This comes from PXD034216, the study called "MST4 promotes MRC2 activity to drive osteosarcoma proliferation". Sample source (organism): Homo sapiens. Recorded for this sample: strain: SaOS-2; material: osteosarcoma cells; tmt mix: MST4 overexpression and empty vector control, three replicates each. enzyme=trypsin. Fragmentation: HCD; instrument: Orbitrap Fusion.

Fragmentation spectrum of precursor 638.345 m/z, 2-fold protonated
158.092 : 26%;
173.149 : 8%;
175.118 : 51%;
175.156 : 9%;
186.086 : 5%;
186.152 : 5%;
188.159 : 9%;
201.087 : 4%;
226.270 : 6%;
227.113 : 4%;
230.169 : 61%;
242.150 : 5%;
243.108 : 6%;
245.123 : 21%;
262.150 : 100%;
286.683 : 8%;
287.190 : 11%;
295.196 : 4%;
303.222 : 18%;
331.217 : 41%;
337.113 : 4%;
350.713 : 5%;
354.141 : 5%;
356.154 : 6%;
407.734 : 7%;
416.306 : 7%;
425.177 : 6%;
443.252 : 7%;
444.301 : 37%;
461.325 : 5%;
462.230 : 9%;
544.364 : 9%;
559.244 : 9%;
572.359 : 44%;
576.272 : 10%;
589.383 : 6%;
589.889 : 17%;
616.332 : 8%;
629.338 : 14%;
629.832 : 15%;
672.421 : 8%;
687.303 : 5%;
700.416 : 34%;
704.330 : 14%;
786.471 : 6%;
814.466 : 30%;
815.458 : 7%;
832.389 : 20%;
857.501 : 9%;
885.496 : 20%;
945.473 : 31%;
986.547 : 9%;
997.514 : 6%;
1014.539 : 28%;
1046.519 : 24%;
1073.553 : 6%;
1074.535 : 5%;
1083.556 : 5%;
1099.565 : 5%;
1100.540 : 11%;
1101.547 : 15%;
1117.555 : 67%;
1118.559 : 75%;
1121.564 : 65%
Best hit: (tmt)-TLQQNAESR
Confidence: confident, 99%
Other candidates: none found
PTMs: a TMT 6/10/11-plex tag on the N-terminus | Elemental formula: C49[13C]4H91N16[15N]O19 | Source protein: BAG family molecular chaperone regulator 2 (BAG2, O95816) | Residues: 201-209 | Organism: Homo sapiens | Precursor neutral mass: 1274.675 Da | Residues whose order the peaks leave open: none
Annotated peaks: 158.092 y1-17; 175.118 y1; 186.086 internal NA; 201.087 internal AE; 230.169 tag ion; 242.150 internal LQ; 243.108 internal QN; 245.123 y2-17; 262.150 y2; 303.222 a1; 331.217 b1; 416.306 a2; 444.301 b2; 462.230 y4; 544.364 a3; 559.244 y5-17; 572.359 b3; 576.272 y5; 629.338 p-18(2+); 629.832 p-17(2+); 672.421 a4; 687.303 y6-17; 700.416 b4; 704.330 y6; 814.466 b5; 832.389 y7; 857.501 a6; 885.496 b6; 945.473 y8; 986.547 a7; 997.514 b7-17; 1014.539 b7; 1083.556 b8-18